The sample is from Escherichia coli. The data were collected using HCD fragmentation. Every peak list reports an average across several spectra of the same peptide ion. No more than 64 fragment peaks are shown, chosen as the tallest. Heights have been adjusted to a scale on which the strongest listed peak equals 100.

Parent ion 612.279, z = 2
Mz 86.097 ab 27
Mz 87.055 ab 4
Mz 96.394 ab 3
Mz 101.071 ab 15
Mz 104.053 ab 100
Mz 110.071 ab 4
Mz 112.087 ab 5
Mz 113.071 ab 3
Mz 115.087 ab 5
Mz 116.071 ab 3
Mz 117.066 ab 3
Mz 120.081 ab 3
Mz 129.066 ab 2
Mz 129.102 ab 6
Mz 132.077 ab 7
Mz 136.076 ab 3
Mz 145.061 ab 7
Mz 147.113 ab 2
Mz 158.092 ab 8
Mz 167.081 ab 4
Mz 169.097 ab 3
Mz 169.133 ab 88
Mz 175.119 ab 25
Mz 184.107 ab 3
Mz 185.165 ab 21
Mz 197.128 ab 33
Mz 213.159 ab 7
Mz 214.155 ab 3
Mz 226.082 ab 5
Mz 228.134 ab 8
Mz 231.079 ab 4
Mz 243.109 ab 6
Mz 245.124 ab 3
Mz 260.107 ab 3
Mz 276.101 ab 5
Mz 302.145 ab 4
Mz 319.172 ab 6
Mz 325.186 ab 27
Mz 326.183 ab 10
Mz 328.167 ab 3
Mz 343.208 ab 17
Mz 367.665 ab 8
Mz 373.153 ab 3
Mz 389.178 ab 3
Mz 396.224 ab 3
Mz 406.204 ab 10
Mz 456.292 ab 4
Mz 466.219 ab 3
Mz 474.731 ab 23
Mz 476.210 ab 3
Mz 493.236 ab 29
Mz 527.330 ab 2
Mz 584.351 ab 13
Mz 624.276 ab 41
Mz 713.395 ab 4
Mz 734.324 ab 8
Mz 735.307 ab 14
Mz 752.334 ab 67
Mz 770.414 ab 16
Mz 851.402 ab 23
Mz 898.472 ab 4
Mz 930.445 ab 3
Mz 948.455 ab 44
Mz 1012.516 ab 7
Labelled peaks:
y1: 175.119
y3: 319.172
y4: 406.204
y5: 493.236
y6: 624.276
y7: 752.334
y8: 851.402
y9: 948.455
y9^2+: 474.731
b2: 145.061
b3: 276.101
b4: 373.153
y1-NH3: 158.092
y2-NH3: 245.124
y3-NH3: 302.145
y4-NH3: 389.178
y5-NH3: 476.210
y7-H2O: 734.324
y7-NH3: 735.307
y7-H2O^2+: 367.665
y9-H2O: 930.445
y9-NH3^2+: 466.219
a2: 117.066
int. PV-CO: 169.133
int. PV: 197.128
int. VQ: 228.134
int. QM: 260.107
int. PVQ: 325.186
int. MPV: 328.167
immonium Q: 101.071
immonium M: 104.053
immonium R-NH3: 112.087
Suggested sequence: SGMPVQMSSGSR (0.99)
Elemental formula: C47H82N16O18S2